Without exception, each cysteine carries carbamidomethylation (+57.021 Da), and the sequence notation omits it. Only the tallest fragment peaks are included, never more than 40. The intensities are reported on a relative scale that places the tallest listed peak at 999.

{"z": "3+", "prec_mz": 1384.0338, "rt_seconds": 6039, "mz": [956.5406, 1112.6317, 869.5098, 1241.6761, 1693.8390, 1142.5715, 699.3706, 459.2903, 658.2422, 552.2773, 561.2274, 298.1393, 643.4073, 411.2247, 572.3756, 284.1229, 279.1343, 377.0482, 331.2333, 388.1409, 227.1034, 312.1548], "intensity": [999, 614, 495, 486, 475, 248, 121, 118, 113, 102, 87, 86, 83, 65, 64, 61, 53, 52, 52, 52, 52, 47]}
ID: LTAHEPPLLYDLSQDPGENYNVLESIEGVSPEALQALK
Estimated confidence: 90%
Mods: none | Chemical formula: C185H289N45O63 | Calculated monoisotopic mass: 4149.0794 Da | Precursor error: +0.0 ppm | Explained intensity: 88% | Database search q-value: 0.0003 | Source protein: Arylsulfatase A (Arsa, P50428) | Protein positions: 419-456 | Residues whose order the peaks leave open: L1-E5, P6-D15, P16-I26, G28-V29, P31-E32, A36-K38
Ion assignments: y3 (331.2333) | y4 (459.2903) | y5 (572.3756) | y6 (643.4073) | y8 (869.5098) | y9 (956.5406) | y11 (1112.6317) | y12 (1241.6761) | b5 (552.2773) | b15 (1693.8390) | internal-EP (227.1034) | internal-PGE (284.1229) | internal-PEA (298.1393) | internal-PEAL (411.2247) | internal-PGENY (561.2274) | internal-PPLLYD (699.3706)

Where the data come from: The sample originates from Mus musculus. Conditions of this sample: material: neural stem cell line from fetal forebrain. Cleaved with trypsin. The mass spectrometer was Q Exactive.